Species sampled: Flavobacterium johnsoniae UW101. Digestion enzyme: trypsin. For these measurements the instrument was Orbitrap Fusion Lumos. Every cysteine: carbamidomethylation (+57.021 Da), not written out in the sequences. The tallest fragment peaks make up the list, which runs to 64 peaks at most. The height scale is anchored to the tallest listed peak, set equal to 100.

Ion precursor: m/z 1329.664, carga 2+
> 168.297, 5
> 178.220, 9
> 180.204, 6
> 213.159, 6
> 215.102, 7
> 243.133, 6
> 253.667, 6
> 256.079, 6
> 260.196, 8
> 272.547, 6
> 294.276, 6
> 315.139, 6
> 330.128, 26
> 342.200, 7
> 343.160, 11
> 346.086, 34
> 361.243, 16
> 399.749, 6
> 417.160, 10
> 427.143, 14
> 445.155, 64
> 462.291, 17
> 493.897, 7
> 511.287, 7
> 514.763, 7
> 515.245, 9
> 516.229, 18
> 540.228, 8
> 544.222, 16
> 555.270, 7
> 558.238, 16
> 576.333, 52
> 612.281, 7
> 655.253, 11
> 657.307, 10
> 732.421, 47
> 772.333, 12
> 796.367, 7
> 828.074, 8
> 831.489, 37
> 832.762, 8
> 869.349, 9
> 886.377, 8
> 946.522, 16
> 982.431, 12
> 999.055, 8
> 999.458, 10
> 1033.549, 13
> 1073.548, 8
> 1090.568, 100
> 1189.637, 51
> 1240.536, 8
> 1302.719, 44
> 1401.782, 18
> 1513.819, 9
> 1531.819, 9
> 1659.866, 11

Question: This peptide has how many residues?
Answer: 25 residues long.

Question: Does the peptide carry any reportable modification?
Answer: Negative.

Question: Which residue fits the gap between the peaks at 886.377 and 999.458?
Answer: Gap 113.081: leucine or isoleucine (L/I), residue mass 113.084.

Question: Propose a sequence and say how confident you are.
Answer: VDDDVLDNLEEVLVGSDVGVNTTLK
Certainty: 0.99

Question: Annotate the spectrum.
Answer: 213.159 [int VL]; 215.102 [b2]; 243.133 [int LE]; 260.196 [y2]; 330.128 [b3]; 342.200 [int EVL]; 343.160 [int LDN]; 346.086 [int DDD]; 361.243 [y3]; 417.160 [a4]; 427.143 [b4-H2O]; 445.155 [b4]; 462.291 [y4]; 516.229 [a5]; 544.222 [b5]; 576.333 [y5]; 657.307 [b6]; 732.421 [y7]; 772.333 [b7]; 831.489 [y8]; 869.349 [b8-NH3]; 886.377 [b8]; 946.522 [y9]; 982.431 [b9-NH3]; 999.458 [b9]; 1033.549 [y10]; 1073.548 [y11-NH3]; 1090.568 [y11]; 1189.637 [y12]; 1302.719 [y13]; 1401.782 [y14]; 1659.866 [y16]

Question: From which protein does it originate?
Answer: Signal recognition particle receptor FtsY (ftsY, A5F9Y8), residues 41 to 65.

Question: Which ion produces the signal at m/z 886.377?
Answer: The identity of the m/z 886.377 peak is b8: the first 8 residues (VDDDVLDN), charge 1+.